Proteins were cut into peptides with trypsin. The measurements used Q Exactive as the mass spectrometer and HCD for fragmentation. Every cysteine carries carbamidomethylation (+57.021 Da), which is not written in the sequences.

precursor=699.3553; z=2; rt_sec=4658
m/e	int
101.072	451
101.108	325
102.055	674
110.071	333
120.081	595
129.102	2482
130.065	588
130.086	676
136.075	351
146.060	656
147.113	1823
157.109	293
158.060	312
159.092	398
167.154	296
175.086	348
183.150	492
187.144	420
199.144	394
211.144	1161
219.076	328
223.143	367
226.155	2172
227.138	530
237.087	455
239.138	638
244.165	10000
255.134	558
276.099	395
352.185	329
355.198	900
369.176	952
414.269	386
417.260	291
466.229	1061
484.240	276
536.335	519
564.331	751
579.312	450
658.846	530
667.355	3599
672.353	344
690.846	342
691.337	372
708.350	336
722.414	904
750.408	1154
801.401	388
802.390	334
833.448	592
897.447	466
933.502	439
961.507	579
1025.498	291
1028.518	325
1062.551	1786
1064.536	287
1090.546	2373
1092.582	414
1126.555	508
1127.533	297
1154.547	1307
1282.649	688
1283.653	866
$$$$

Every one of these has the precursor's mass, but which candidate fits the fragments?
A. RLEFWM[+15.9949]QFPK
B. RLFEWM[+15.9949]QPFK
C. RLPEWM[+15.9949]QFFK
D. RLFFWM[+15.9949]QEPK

Option: D; peptide: RLFFWM[+15.9949]QEPK.

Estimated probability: 0.99
Peaks accounted for: 101.072 imm Q, 101.108 imm K, 102.055 imm E, 120.081 imm F, 129.102 y1-H2O+, 130.086 y1-NH3+, 147.113 y1+, 159.092 imm W, 226.155 y2-H2O+, 227.138 y2-NH3+, 244.165 y2+, 355.198 y3-H2O+, 417.260 b3+, 484.240 y4-NH3+, 536.335 a4+, 564.331 b4+, 667.355 parent-CH4SO++, 690.846 parent-NH3++, 722.414 a5+, 750.408 b5+, 833.448 b6-CH4SO+, 897.447 b6+, 961.507 b7-CH4SO+, 1025.498 b7+, 1090.546 b8-CH4SO+, 1126.555 a8+, 1154.547 b8+